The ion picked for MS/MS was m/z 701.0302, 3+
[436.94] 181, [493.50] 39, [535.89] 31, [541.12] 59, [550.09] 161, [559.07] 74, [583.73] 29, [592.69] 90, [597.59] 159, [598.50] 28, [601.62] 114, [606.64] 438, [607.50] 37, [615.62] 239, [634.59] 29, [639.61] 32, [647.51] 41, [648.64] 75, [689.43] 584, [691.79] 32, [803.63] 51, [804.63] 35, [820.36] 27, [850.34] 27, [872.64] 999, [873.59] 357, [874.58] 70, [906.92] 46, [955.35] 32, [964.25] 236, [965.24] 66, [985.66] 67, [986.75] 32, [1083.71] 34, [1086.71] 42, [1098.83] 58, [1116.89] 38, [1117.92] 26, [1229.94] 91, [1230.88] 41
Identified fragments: 647.51: y5, 872.64: y7, 436.94: y7++, 985.66: y8, 493.50: y8++, 1086.71: y9, 1116.89: b11, 559.07: b11++, 1229.94: b12, 615.62: b12++, 850.34: b16++, 964.25: b18++, 1098.83: b11-H2O, 550.09: b11-H2O++, 606.64: b12-H2O++, 873.59: y7 iso1, 986.75: y8 iso1, 1117.92: b11 iso1, 1230.88: b12 iso1
Candidate peptides:
  KQDITITGASTLPQDEVER 0.90
Chemical formula: C88H149N25O34; Calculated mass: 2100.0699 Da; Intensity explained: 66%; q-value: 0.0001; Neutral mass: 2100.069 Da; Order not fixed by the main ion series: K1-S10, P13-Q14, D15-E16, V17-E18

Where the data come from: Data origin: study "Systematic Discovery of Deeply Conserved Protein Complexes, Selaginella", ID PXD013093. organism=Selaginella moellendorffii. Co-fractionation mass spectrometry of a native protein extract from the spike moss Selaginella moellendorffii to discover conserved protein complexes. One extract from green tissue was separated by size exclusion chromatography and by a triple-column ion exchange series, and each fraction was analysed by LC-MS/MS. Sample conditions: run type: fraction series; material: green tissue; extract: native protein extract, size exclusion chromatography; fraction: SEC fraction 26. Digestion of the proteins employed trypsin. Spectrometer: Orbitrap Fusion Lumos. Fragment m/z values are accurate only to about 0.5.